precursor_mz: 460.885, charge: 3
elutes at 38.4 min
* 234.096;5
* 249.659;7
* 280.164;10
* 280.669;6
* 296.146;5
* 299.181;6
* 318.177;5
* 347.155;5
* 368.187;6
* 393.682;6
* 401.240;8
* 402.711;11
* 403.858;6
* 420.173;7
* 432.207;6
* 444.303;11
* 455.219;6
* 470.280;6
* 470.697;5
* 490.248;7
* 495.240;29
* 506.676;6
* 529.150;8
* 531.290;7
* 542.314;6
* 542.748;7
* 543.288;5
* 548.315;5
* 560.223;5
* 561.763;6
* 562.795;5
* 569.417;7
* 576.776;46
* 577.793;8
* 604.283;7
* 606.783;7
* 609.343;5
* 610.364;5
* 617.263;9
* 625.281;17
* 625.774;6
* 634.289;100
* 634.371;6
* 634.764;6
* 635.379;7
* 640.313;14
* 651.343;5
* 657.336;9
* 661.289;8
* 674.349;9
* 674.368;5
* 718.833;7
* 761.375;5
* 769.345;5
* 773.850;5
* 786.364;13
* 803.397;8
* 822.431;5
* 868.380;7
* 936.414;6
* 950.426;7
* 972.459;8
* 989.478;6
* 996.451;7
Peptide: LDYWEDDLRR
How sure: 0.99
Mods: none
Elemental formula: C61H89N17O20
Monoisotopic mass: 1379.6470 Da
Measured neutral mass: 1379.633 Da
Residues whose order the peaks leave open: L8-R10
Peak assignments:
* 234.096;5 "unassigned"
* 249.659;7 "unassigned"
* 280.164;10 "y4^2"
* 280.669;6 "unassigned"
* 296.146;5 "unassigned"
* 299.181;6 "unassigned"
* 318.177;5 "unassigned"
* 347.155;5 "unassigned"
* 368.187;6 "unassigned"
* 393.682;6 "unassigned"
* 401.240;8 "unassigned"
* 402.711;11 "unassigned"
* 403.858;6 "unassigned"
* 420.173;7 "unassigned"
* 432.207;6 "unassigned"
* 444.303;11 "y3"
* 455.219;6 "precursor-NH3^3"
* 470.280;6 "unassigned"
* 470.697;5 "unassigned"
* 490.248;7 "unassigned"
* 495.240;29 "y7^2"
* 506.676;6 "unassigned"
* 529.150;8 "unassigned"
* 531.290;7 "unassigned"
* 542.314;6 "y4-NH3"
* 542.748;7 "unassigned"
* 543.288;5 "unassigned"
* 548.315;5 "unassigned"
* 560.223;5 "unassigned"
* 561.763;6 "unassigned"
* 562.795;5 "unassigned"
* 569.417;7 "unassigned"
* 576.776;46 "y8^2"
* 577.793;8 "unassigned"
* 604.283;7 "unassigned"
* 606.783;7 "unassigned"
* 609.343;5 "unassigned"
* 610.364;5 "unassigned"
* 617.263;9 "unassigned"
* 625.281;17 "y9-H2O^2"
* 625.774;6 "y9-NH3^2"
* 634.289;100 "y9^2"
* 634.371;6 "unassigned"
* 634.764;6 "unassigned"
* 635.379;7 "unassigned"
* 640.313;14 "unassigned"
* 651.343;5 "unassigned"
* 657.336;9 "y5-NH3"
* 661.289;8 "unassigned"
* 674.349;9 "y5"
* 674.368;5 "unassigned"
* 718.833;7 "unassigned"
* 761.375;5 "unassigned"
* 769.345;5 "unassigned"
* 773.850;5 "unassigned"
* 786.364;13 "y6-NH3"
* 803.397;8 "y6"
* 822.431;5 "unassigned"
* 868.380;7 "unassigned"
* 936.414;6 "unassigned"
* 950.426;7 "unassigned"
* 972.459;8 "y7-NH3"
* 989.478;6 "y7"
* 996.451;7 "unassigned"

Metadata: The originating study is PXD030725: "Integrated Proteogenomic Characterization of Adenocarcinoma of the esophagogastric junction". The analysed material came from Homo sapiens. Experimental condition: material: esophagogastric junction tissue. Proteolytic enzyme: trypsin. Measurements were performed with autoflex as the instrument.